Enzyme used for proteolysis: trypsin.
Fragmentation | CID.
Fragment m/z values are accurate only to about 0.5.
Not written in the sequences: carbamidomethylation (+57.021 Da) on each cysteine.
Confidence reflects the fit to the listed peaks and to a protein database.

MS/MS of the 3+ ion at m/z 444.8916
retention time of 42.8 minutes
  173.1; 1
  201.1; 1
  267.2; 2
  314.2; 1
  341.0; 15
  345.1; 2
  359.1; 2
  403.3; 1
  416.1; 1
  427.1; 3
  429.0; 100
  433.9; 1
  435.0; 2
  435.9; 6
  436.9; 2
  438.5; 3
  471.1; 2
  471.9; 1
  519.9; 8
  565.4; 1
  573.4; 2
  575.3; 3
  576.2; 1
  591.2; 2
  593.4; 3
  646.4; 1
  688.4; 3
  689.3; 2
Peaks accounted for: y10++ at 519.9, y11++ at 593.4, y10-H2O+++ at 341.0
Proposed peptide: FFGHVEISPDGK
Assignment confidence: 0.90
Calculated monoisotopic mass: 1331.6510 Da
Mass error: +1.5 ppm
Explained intensity: 15%
Observed mass: 1331.653 Da
Order taken from the database: G3-K12